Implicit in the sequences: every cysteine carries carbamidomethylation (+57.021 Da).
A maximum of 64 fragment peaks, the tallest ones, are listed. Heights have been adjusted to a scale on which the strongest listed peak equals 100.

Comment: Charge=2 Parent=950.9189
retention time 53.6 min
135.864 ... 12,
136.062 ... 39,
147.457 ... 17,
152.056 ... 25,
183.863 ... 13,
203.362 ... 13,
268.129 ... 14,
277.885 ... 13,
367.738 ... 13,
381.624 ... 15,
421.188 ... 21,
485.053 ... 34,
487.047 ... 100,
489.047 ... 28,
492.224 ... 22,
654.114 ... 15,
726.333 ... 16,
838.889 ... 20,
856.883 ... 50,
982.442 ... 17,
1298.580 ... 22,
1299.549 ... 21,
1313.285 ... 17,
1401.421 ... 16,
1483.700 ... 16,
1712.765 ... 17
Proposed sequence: TSPSTETNTQQSFANCK (0.90)
Modified residues: only the fixed ones; Elemental formula: C76H121N23O32S; Theoretical neutral mass: 1899.8269 Da; Matched intensity: 29%; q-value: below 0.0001; Stretches of unproven order: T1-S2, P3-E6, T7-T9, S12-F13, N15-K17
Annotation: y3+ at 421.188, y4+ at 492.224, y6+ at 726.333, y8+ at 982.442, y11+ at 1298.580, y15+ at 1712.765, y15++ at 856.883, b3-H2O+ at 268.129

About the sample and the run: Organism: Staphylococcus aureus. The sample: material: cytoplasmic proteins; method: label-free nanoLC-MS/MS. Digestion protease: trypsin.